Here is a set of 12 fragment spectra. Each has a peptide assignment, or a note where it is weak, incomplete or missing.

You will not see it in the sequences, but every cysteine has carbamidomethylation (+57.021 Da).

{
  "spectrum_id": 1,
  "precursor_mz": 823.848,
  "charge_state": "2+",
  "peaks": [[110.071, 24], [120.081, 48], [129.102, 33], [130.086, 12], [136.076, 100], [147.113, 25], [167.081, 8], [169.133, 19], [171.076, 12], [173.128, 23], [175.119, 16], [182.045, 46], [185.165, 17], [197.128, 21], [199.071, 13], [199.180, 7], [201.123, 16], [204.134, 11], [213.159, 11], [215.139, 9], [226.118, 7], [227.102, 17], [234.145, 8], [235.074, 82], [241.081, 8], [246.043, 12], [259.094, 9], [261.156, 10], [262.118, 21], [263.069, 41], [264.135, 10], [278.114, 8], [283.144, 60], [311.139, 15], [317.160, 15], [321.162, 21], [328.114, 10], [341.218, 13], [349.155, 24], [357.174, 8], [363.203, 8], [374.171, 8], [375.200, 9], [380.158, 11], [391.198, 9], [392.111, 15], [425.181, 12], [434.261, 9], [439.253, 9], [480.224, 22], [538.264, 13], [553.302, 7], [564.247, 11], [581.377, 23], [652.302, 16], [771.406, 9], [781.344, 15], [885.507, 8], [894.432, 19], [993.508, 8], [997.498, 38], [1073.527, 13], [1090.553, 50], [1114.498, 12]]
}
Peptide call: DM(+15.99)EEEPEFW(+3.99)LSSK 85%
PTMs: oxidation on M2 and oxidation to kynurenine on W9
Calculated monoisotopic mass: 1645.6818 Da
Order not fixed by the main ion series: D1-M2, P6-E7, F8-W9, L10-S11
Matched peaks:
120.081	imm F
129.102	y1-H2O
130.086	y1-NH3
147.113	y1
199.071	b2-CH4SO
234.145	y2
235.074	a2
263.069	b2
328.114	b3-CH4SO
374.171	internal PEF
391.198	internal W(+3.99)LS
392.111	b3
434.261	y4
538.264	internal FW(+3.99)LS
564.247	internal PEFW(+3.99)
771.406	y6
997.498	y8

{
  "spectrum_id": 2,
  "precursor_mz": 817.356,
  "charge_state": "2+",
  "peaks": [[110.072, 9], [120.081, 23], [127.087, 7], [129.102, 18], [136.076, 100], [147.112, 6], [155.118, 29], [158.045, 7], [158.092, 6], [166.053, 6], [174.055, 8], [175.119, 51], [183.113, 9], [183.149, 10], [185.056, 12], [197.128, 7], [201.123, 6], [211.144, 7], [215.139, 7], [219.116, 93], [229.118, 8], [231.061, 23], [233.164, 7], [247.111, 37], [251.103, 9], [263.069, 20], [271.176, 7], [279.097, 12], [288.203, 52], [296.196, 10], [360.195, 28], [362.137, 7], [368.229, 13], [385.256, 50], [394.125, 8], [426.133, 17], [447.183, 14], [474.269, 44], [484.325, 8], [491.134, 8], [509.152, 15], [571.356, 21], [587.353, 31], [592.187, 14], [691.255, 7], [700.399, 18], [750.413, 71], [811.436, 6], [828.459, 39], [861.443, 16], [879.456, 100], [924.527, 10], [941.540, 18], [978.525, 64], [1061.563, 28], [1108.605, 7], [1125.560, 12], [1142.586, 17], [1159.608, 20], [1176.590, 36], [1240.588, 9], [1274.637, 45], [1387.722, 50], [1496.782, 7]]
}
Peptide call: N(+0.98)DYDM(+15.99)VEYLGELR 98%
PTMs: deamidation on N1 and oxidation on M5
Calculated monoisotopic mass: 1632.6978 Da
Order not fixed by the main ion series: N1-D2, G10-E11
Matched peaks:
136.076	imm Y
158.092	y1-NH3
175.119	y1
201.123	internal VE-CO
219.116	internal M(+15.99)V-CO
229.118	internal VE
231.061	b2
247.111	internal M(+15.99)V
251.103	internal DY-CO
263.069	internal DM(+15.99)
271.176	y2-NH3
279.097	internal DY
288.203	y2
362.137	internal DM(+15.99)V
394.125	b3
426.133	internal YDM(+15.99)
474.269	y4
509.152	b4
587.353	y5
592.187	b5-CH4SO
691.255	b6-CH4SO
750.413	y6
861.443	y7-H2O
879.456	y7
978.525	y8
1061.563	y9-CH4SO
1125.560	y9
1176.590	y10-CH4SO
1240.588	y10

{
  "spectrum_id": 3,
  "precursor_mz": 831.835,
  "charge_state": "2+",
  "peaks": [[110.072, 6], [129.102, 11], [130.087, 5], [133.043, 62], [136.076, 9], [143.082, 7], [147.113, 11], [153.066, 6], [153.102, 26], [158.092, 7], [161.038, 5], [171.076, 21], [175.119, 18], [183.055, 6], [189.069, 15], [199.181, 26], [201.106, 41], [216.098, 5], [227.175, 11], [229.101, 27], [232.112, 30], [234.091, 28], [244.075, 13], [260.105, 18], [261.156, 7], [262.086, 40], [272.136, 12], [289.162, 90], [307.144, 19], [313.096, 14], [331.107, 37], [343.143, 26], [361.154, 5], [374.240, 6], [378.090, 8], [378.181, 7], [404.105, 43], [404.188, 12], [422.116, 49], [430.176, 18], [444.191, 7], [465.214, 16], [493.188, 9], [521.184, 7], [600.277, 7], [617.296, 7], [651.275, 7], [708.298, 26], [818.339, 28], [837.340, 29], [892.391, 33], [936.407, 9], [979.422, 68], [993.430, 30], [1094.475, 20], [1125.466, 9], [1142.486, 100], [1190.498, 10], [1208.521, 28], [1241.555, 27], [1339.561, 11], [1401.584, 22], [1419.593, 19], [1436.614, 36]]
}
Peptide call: CTCVYSGW(+31.99)NVDNR 90%
PTMs: dioxidation on W8
Calculated monoisotopic mass: 1661.6562 Da
Order not fixed by the main ion series: C1-T2, G7-W8, N9-V10
Matched peaks:
133.043	a1
136.076	imm Y
158.092	y1-NH3
175.119	y1
232.112	internal CV-CO
234.091	a2
244.075	b2-H2O
260.105	internal CV
262.086	b2
272.136	y2-NH3
289.162	y2
343.143	internal TCV-H2O
361.154	internal TCV
404.105	b3-H2O
404.188	y3
422.116	b3
493.188	a4
521.184	b4
600.277	y5-NH3
617.296	y5
818.339	y6-NH3
892.391	y7
979.422	y8
1125.466	y9-NH3
1142.486	y9
1241.555	y10
1401.584	y11

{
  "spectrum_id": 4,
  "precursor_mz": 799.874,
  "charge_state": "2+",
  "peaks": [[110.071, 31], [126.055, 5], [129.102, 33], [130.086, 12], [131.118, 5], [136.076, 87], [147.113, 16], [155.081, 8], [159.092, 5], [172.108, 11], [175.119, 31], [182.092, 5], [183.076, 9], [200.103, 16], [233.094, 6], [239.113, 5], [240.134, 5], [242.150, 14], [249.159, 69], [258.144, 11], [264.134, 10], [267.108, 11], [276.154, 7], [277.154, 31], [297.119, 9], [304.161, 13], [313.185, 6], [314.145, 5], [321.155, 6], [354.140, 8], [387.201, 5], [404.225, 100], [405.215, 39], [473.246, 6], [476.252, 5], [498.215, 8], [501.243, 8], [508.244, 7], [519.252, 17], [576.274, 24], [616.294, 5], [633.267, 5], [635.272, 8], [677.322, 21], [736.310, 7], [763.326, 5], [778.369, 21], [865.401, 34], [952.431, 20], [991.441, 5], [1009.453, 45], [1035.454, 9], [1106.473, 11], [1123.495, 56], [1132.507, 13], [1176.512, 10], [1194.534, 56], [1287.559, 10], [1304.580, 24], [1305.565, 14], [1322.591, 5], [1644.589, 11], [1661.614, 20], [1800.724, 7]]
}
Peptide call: YLQANGSSTTGN(+0.98)GTAR 99%
PTMs: deamidation on N12
Calculated monoisotopic mass: 1597.7332 Da
Order not fixed by the main ion series: Y1-L2, G13-A15
Matched peaks:
136.076	imm Y
172.108	internal QA-CO
175.119	y1
200.103	internal QA
242.150	internal LQ
249.159	a2
277.154	b2
313.185	internal LQA
314.145	internal QAN
387.201	b3-H2O
404.225	y4
405.215	b3
476.252	b4
501.243	y5-H2O
519.252	y5
576.274	y6
677.322	y7
778.369	y8
865.401	y9
952.431	y10
991.441	y11-H2O
1009.453	y11
1106.473	y12-NH3
1123.495	y12
1194.534	y13
1304.580	y14-H2O
1305.565	y14-NH3
1322.591	y14

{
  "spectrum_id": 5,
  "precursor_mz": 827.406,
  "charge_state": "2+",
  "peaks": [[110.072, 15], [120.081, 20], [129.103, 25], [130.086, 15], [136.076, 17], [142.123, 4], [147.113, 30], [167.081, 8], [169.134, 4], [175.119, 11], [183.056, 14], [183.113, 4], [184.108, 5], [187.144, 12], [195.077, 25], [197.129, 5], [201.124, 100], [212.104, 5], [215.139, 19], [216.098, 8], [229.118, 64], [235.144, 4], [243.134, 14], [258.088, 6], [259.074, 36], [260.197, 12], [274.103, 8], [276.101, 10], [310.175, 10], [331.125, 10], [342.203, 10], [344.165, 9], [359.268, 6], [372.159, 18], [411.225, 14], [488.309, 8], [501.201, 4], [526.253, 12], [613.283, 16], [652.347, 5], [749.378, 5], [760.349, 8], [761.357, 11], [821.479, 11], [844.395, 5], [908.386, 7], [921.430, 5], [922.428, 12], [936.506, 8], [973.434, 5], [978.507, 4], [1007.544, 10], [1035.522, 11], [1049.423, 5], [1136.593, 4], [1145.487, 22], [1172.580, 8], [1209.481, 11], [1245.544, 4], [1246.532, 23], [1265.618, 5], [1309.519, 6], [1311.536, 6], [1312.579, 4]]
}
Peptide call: QM(+15.99)LEEAN(+0.98)SFVEVIK 99%
PTMs: oxidation on M2 and deamidation on N7
Calculated monoisotopic mass: 1652.7967 Da
Order not fixed by the main ion series: Q1-M2, S8-V10
Matched peaks:
120.081	imm F
129.103	y1-H2O
130.086	y1-NH3
147.113	y1
212.104	b2-CH4SO
258.088	b2-H2O
259.074	b2-NH3
260.197	y2
274.103	internal AN(+0.98)S
276.101	b2
342.203	internal EVI
359.268	y3
372.159	b3-NH3
488.309	y4
501.201	b4-NH3
821.479	y7
936.506	y8
1007.544	y9
1049.423	b9-H2O
1136.593	y10
1265.618	y11

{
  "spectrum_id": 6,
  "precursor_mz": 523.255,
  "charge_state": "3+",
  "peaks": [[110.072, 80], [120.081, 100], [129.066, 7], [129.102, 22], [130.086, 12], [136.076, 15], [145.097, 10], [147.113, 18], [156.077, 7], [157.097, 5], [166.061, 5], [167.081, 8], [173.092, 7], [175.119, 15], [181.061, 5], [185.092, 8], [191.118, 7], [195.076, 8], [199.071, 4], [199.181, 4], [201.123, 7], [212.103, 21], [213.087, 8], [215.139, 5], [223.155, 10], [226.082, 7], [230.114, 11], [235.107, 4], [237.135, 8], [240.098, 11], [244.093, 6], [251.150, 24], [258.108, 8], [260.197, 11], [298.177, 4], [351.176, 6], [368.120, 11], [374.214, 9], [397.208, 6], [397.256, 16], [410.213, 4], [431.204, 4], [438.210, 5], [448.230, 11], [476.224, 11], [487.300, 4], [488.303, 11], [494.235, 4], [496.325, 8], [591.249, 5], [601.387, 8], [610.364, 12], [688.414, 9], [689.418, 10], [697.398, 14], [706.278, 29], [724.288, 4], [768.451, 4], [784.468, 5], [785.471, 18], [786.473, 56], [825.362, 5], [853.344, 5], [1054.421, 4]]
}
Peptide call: ENLHN(+0.98)DFSNVHLK 98%
PTMs: deamidation on N5
Calculated monoisotopic mass: 1566.7427 Da
Order not fixed by the main ion series: E1-N2, L3-H4, N5-D6
Matched peaks:
110.072	imm H
120.081	imm F
129.102	y1-H2O
130.086	y1-NH3
147.113	y1
223.155	internal LH-CO
226.082	b2-H2O
235.107	internal FS
237.135	internal VH
244.093	b2
251.150	internal LH
260.197	y2
351.176	internal NVH
368.120	internal HN(+0.98)D
397.256	y3
438.210	internal SNVH
476.224	b4-H2O
494.235	b4
496.325	y4
591.249	b5-H2O
610.364	y5
697.398	y6
706.278	b6-H2O
724.288	b6
853.344	b7-H2O
1054.421	b9-H2O

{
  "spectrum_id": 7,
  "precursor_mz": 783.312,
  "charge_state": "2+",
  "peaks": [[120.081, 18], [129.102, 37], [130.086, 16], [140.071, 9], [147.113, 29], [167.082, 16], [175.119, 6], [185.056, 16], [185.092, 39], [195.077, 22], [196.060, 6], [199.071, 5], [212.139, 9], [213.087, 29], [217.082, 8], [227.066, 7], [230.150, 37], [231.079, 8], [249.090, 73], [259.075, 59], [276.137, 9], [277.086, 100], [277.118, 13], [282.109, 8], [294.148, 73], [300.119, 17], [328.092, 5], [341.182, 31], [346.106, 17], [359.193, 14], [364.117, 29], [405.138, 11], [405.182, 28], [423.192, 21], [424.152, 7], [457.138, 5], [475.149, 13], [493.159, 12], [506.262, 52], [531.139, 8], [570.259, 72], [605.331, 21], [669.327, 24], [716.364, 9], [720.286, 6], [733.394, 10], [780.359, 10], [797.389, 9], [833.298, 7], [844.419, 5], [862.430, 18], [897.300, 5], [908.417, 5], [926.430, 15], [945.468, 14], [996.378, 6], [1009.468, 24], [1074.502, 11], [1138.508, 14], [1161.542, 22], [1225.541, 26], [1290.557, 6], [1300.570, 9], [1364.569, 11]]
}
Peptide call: MESEM(+31.99)EQVFEM(+15.99)K 80% / M(+31.99)ESEMEQVFEM(+15.99)K 10%
Matched peaks (top candidate):
120.081	imm F
129.102	y1-H2O
130.086	y1-NH3
147.113	y1
230.150	y2-CH4SO
276.137	y2-H2O
277.118	y2-NH3
294.148	y2
359.193	y3-CH4SO
405.182	y3-H2O
423.192	y3
424.152	internal FEM(+15.99)
506.262	y4-CH4SO
570.259	y4
605.331	y5-CH4SO
669.327	y5
733.394	y6-CH4SO
780.359	y6-NH3
797.389	y6
862.430	y7-CH4SO
897.300	b7
908.417	y7-H2O
926.430	y7
996.378	b8

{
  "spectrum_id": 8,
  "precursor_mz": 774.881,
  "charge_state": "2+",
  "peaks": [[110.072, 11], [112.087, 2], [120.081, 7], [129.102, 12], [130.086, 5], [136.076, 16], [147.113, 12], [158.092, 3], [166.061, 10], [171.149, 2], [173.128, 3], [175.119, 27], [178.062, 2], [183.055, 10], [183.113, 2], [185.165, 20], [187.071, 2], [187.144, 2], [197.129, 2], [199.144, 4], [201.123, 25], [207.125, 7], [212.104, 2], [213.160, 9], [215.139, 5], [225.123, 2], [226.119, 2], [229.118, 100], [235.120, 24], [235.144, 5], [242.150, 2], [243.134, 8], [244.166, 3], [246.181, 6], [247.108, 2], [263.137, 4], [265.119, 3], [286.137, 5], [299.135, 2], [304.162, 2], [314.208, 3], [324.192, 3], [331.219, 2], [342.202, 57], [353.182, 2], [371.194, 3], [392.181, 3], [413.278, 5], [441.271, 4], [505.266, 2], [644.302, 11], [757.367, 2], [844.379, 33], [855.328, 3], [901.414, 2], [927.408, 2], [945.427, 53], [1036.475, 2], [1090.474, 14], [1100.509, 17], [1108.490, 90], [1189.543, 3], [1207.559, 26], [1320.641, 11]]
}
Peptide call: VELVYTAED(-18.01)GSVER 80% / VELVYTAEDGS(-18.01)VER 5%
Matched peaks (top candidate):
112.087	imm R-NH3
136.076	imm Y
158.092	y1-NH3
175.119	y1
185.165	internal LV-CO
201.123	a2
213.160	internal LV
215.139	internal EL-CO
225.123	internal EL-H2O
229.118	b2
235.144	internal VY-CO
243.134	internal EL
247.108	internal YT-H2O
263.137	internal VY
265.119	internal YT
304.162	y2
314.208	a3
324.192	b3-H2O
342.202	b3
413.278	a4
441.271	b4
505.266	internal ELVY
644.302	y6
844.379	y8
927.408	y9-H2O
945.427	y9
1090.474	y10-H2O
1108.490	y10
1189.543	y11-H2O
1207.559	y11
1320.641	y12

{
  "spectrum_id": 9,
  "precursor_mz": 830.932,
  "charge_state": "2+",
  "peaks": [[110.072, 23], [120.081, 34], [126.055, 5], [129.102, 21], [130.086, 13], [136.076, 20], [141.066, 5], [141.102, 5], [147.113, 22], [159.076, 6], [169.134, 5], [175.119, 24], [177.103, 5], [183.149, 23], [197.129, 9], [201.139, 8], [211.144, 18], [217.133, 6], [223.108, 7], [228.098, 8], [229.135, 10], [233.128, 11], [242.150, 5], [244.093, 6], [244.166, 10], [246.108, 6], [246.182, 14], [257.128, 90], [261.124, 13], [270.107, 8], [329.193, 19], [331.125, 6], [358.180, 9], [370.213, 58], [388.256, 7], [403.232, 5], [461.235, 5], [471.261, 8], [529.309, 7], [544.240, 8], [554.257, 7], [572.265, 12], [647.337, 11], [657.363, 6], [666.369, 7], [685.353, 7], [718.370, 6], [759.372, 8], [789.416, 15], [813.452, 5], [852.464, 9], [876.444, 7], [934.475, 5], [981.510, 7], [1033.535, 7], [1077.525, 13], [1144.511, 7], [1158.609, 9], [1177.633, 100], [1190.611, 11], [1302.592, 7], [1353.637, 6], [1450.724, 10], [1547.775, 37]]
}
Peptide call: IPPYLSNSPLW(+31.99)DVK 85%
PTMs: dioxidation on W11
Calculated monoisotopic mass: 1659.8508 Da
Order not fixed by the main ion series: P3-Y4, S6-N7, P9-D12
Matched peaks:
129.102	y1-H2O
130.086	y1-NH3
136.076	imm Y
147.113	y1
183.149	a2
211.144	b2
246.182	y2
358.180	internal PPY
471.261	b4
544.240	internal PLW(+31.99)D
789.416	y6
876.444	y7
1077.525	y9
1190.611	y10
1450.724	y12
1547.775	y13

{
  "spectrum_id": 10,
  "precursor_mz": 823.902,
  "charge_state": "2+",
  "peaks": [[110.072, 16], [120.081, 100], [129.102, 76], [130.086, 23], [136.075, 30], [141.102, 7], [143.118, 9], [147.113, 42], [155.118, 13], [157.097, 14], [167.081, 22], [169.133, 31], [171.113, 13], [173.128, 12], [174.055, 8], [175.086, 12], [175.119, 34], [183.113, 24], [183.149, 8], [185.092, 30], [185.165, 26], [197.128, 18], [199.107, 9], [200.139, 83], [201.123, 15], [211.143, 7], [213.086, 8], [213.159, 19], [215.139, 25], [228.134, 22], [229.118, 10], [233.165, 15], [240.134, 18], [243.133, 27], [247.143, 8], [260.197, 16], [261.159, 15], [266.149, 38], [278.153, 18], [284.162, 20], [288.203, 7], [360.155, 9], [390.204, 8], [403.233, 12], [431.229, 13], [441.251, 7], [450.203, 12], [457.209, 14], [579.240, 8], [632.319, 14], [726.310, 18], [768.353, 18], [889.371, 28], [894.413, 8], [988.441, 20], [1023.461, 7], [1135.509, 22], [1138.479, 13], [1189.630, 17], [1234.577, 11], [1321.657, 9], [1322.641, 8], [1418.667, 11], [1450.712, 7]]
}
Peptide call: NLPSVFVYFEGDMK via the M+1 peak 99%
PTMs: none
Calculated monoisotopic mass: 1644.7858 Da
Order not fixed by the main ion series: N1-L2, P3-S4, G11-D12
Matched peaks:
120.081	imm F
129.102	y1-H2O
130.086	y1-NH3
136.075	imm Y
147.113	y1
200.139	a2
228.134	b2
266.149	internal PSV-H2O
278.153	y2
284.162	internal PSV
431.229	internal PSVF
450.203	y4
579.240	y5
726.310	y6
889.371	y7
988.441	y8
1135.509	y9
1234.577	y10
1418.667	y12

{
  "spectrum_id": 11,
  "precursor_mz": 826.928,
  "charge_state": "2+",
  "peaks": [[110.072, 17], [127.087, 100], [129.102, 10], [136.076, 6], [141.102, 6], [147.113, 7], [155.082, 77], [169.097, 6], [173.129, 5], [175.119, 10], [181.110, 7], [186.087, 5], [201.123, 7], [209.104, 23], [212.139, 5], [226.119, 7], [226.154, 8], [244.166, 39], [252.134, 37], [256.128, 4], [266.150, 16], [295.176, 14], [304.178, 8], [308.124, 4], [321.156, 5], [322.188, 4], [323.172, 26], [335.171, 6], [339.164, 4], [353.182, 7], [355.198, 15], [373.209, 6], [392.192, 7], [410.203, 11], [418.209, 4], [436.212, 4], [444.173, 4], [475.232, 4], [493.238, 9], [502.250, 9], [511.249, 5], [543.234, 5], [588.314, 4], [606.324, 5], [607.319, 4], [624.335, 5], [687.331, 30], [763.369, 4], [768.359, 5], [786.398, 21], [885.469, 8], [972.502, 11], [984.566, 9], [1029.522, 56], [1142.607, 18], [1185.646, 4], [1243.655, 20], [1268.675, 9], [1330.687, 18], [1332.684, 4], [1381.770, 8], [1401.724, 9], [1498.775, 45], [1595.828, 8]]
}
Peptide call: GPPASTIGSVVGQEEPK 99%
PTMs: none
Calculated monoisotopic mass: 1651.8417 Da
Order not fixed by the main ion series: G12-Q13
Matched peaks:
127.087	a2
129.102	y1-H2O
141.102	internal PA-CO
147.113	y1
155.082	b2
169.097	internal PA
186.087	internal GQ
226.154	y2-H2O
244.166	y2
252.134	b3
256.128	internal PAS
266.150	internal PPA
295.176	a4
323.172	b4
353.182	internal PPAS
355.198	y3-H2O
373.209	y3
392.192	b5-H2O
410.203	b5
444.173	internal GQEE
493.238	b6-H2O
502.250	y4
511.249	b6
606.324	b7-H2O
624.335	b7
687.331	y6
786.398	y7
885.469	y8
972.502	y9
1029.522	y10
1142.607	y11
1243.655	y12
1330.687	y13
1401.724	y14
1498.775	y15
1595.828	y16

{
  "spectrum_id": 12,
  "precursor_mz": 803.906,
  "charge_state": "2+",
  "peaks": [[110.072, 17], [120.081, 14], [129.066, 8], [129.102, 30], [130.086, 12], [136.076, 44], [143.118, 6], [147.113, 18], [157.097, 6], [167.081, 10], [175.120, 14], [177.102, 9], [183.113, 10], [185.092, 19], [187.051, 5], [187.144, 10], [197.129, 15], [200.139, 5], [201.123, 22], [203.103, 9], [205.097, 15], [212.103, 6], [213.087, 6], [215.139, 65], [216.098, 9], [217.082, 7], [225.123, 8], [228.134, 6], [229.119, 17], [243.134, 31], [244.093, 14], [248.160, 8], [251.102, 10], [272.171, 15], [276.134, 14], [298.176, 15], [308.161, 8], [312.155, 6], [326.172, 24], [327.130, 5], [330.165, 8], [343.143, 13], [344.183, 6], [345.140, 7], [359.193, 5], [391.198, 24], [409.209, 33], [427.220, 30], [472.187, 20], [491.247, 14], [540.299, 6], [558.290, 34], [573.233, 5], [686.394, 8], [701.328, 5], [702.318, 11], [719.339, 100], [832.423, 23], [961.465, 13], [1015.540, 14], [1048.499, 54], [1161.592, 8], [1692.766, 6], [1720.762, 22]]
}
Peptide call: EITTISELPMNETK via the M+1 peak 99%
PTMs: none
Calculated monoisotopic mass: 1604.7967 Da
Order not fixed by the main ion series: E1-I2, P9-M10, N11-E12
Matched peaks:
129.102	y1-H2O
130.086	y1-NH3
147.113	y1
183.113	internal IS-H2O
185.092	internal TT-H2O
201.123	internal IS
203.103	internal TT
215.139	a2
216.098	internal NE-CO
217.082	internal SE
225.123	b2-H2O
243.134	b2
244.093	internal NE
248.160	y2
312.155	internal ISE-H2O
326.172	b3-H2O
327.130	internal NET-H2O
330.165	internal ISE
343.143	internal PMN
344.183	b3
345.140	internal NET
359.193	y3-H2O
427.220	b4-H2O
472.187	internal PMNE
491.247	y4
540.299	b5-H2O
573.233	internal PMNET
701.328	y6-H2O
702.318	y6-NH3
719.339	y6
832.423	y7
961.465	y8
1048.499	y9
1161.592	y10

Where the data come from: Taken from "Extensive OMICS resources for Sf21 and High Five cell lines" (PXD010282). Species listed for the study: Spodoptera frugiperda and Trichoplusia ni. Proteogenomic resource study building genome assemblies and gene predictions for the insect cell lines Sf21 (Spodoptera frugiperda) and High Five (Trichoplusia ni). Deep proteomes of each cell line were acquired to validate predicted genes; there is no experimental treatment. Enzymatic digestion was performed using trypsin. Fragments with a clear isotope pattern were recalculated as singly charged ions.